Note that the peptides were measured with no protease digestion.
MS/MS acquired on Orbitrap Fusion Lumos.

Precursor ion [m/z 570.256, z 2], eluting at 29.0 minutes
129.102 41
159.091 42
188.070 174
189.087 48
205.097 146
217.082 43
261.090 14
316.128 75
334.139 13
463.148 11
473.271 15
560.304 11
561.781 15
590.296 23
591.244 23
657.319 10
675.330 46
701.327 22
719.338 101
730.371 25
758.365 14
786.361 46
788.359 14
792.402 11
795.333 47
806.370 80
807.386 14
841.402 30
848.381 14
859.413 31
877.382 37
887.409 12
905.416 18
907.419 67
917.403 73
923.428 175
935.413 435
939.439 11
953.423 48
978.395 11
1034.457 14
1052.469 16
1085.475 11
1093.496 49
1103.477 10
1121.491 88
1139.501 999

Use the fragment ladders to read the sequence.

The precursor is at m/z 570.256, its charge is 2+, and its neutral mass is 1138.497 Da.

Take water plus a proton (19.018) as the start and read the y series from the C-terminus:
y1 205.097: +186.079 = W
y2 334.139: +129.042 = E
y 795.333: +461.194 = a stretch of undetermined residues
y 923.428: +128.095 = K
y 1052.469: +129.041 = E
Delta (MH+ - last y): 87.04 = S

Stepping through the b ions from the N-terminus, beginning from a proton (1.007):
b2 217.082: +216.075 = a gap, perhaps C + L/I, or D + T, or E + S
b4 473.271: +256.189 = a gap consistent with K + K
b5 560.304: +87.033 = S
b6 675.330: +115.026 = D
b7 806.370: +131.040 = M
b8 935.413: +129.043 = E
Mass difference, last b ion to MH+ minus H2O: 186.08 = W

Joining the ladders at b 473.271 and y 795.333: 128.09 = K

The spectrum matches SEKKSDMEW, whose calculated mass is 1138.496 Da.

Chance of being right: 99%
Identified fragments: 1139.50 (prec), 935.41 (b(8)), 923.43 (y(7)), 205.10 (y(1)), 806.37 (b(7)), 316.13 (y(2)-H2O), 917.40 (b(8)-H2O), 907.42 (a(8)), 189.09 (a(2)), 795.33 (y(6)), 675.33 (b(6)), 217.08 (b(2)), 159.09 (imm(W)), 905.42 (y(7)-H2O), 1052.47 (y(8)), 473.27 (b(4)), 261.09 (internal ME), 1034.46 (y(8)-H2O), 788.36 (b(7)-H2O), 334.14 (y(2)), 560.30 (b(5)), 463.15 (internal SDME), 657.32 (b(6)-H2O)